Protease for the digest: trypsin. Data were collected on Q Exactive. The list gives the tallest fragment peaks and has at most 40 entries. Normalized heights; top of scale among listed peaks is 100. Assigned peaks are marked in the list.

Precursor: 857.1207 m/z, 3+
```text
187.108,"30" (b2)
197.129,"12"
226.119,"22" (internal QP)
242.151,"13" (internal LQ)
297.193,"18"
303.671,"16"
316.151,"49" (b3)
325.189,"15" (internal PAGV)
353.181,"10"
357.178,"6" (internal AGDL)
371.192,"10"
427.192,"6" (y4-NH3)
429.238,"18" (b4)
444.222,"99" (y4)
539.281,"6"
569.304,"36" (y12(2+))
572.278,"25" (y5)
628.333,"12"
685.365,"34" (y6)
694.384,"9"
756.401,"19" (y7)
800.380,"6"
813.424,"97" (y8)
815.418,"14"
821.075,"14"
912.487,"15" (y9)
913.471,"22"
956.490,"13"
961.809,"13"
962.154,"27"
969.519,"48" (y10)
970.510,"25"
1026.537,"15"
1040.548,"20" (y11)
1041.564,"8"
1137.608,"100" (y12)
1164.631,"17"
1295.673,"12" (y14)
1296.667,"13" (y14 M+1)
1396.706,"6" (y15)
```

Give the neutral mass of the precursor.
M = (m/z − 1.00728) × 3 = 2568.340 Da.

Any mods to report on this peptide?
None.

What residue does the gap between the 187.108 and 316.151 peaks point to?
Peak-to-peak difference 129.043; matches glutamate (E), residue mass 129.043.

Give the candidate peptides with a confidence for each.
SVELKAGDLIFTGTPAGVGALQPGDR (highly likely, 90%)

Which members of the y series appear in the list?
y4, y5, y6, y7, y8, y9, y10, y11, y12, y14 and y15.

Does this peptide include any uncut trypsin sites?
1 missed, following K5.